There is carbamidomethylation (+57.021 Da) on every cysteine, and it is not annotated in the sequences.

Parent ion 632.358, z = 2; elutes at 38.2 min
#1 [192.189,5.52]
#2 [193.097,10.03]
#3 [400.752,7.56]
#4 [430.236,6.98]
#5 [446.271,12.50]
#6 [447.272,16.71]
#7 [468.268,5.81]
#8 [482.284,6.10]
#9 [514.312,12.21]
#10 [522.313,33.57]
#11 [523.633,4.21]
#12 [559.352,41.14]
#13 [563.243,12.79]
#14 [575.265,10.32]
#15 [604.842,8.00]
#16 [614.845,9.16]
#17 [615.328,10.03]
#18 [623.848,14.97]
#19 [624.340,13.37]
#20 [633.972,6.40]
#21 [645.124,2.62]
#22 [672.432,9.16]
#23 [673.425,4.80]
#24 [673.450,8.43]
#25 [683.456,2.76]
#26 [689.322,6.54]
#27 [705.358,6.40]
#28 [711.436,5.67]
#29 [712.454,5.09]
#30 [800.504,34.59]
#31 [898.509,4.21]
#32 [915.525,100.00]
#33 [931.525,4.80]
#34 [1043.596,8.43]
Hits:
  GYKDQLILTGR: 99%
Calculated monoisotopic mass: 1262.6983 Da; Bond coverage: 7 of 10; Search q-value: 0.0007; Order taken from the database: G1-Y2, T9-R11
Assigned peaks:
  193.097 a2+
  400.752 y7++
  446.271 y4+
  522.313 y9++
  559.352 y5+
  623.848 prec-NH3++
  672.432 y6+
  705.358 b6+
  800.504 y7+
  898.509 y8-NH3+
  915.525 y8+
  931.525 b8+

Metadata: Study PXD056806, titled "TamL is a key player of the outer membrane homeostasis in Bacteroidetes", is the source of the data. This one is from Flavobacterium johnsoniae. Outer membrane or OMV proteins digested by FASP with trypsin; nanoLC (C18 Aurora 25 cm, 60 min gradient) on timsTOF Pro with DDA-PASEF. The digest was prepared with trypsin. Run on timsTOF Pro.